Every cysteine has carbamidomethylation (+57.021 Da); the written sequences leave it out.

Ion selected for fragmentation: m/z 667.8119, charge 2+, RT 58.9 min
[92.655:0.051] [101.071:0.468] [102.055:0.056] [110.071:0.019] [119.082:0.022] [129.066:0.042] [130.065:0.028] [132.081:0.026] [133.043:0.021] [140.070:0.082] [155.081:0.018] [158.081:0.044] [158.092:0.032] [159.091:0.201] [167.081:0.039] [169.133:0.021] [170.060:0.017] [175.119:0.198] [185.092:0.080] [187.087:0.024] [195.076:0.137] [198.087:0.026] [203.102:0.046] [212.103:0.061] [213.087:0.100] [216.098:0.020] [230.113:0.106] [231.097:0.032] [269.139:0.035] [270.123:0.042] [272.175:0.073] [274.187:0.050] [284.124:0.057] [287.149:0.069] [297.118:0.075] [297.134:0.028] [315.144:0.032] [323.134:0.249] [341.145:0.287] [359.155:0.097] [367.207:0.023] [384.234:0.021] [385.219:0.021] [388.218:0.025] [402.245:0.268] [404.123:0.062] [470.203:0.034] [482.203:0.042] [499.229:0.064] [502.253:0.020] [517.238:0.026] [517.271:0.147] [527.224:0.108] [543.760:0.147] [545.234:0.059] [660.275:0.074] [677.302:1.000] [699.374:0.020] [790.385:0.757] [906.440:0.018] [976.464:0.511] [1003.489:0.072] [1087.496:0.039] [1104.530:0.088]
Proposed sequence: ETQWICDQVR
Confidence: confident
Mods: only the fixed ones | Precursor mass error: +0.6 ppm | Matched intensity: 77% | Bond coverage: 8 of 9 | Measured neutral mass: 1333.609 Da | Order taken from the database: E1-T2
Assigned peaks:
ion	m/z
y1	175.119
y2	274.187
y3	402.245
y4	517.271
y5	677.302
y6	790.385
y7	976.464
y8	1104.530
b2	231.097
b3	359.155
b4	545.234
y1-17	158.092
y3-18	384.234
y3-17	385.219
y5-17	660.275
y8-17	1087.496
y8-18^2	543.760
b2-18	213.087
b3-18	341.145
b4-18	527.224
a1	102.055
a2	203.102
a4	517.238
internal TQ-18	212.103
internal TQ	230.113
internal QW-28	287.149
internal QW	315.144
internal CDQ	404.123
Imm-Q	101.071
Imm-C(cam)	133.043
Imm-W	159.091

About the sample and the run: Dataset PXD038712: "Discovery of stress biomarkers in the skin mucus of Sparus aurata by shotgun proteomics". Sample origin: Sparus aurata. The sample: material: skin mucus; treatment: hypoxia. For digestion, trypsin was used. MS instrument: Q Exactive.